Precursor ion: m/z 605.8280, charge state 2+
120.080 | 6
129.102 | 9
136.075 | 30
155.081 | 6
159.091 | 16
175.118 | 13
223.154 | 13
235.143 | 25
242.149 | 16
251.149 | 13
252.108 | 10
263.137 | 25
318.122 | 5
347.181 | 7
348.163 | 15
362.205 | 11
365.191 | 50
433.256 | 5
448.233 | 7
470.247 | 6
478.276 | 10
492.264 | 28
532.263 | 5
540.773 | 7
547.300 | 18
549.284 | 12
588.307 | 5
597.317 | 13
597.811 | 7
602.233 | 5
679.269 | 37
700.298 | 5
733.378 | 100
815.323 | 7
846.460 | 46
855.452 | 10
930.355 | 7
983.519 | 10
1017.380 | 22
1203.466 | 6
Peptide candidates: {"INHIWVLC[Carbamidomethyl]R": "99%"}
Calculated monoisotopic mass: 1209.6441 Da | Cleavages seen: 7 of 8 | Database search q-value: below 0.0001 | Source protein: Probable mitochondrial import inner membrane translocase subunit tin-44 (tin-44, O02161) | Protein positions: 392-400 | Protein's organism: Caenorhabditis elegans | Stretches of unproven order: L7-C8
Identified fragments:
159.09	W immonium
175.12	y1
223.15	internal HI-CO
251.15	internal HI
252.11	internal NH
318.12	y2-NH3
347.18	b3-H2O
348.16	b3-NH3
365.19	b3
448.23	y3
478.28	b4
492.26	y7(2+)
540.77	y8-NH3(2+)
547.30	y4
549.28	y8(2+)
597.32	prec-NH3(2+)
733.38	y5
846.46	y6
983.52	y7

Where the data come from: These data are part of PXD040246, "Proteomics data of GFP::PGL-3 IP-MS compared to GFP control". Organism(s): Caenorhabditis elegans. Sample details: material: embryos; treatment: heat stress (26 °C); extract: GFP-Trap immunoprecipitation. Proteolysis: trypsin. Run on Orbitrap Exploris 480, fragmented with HCD.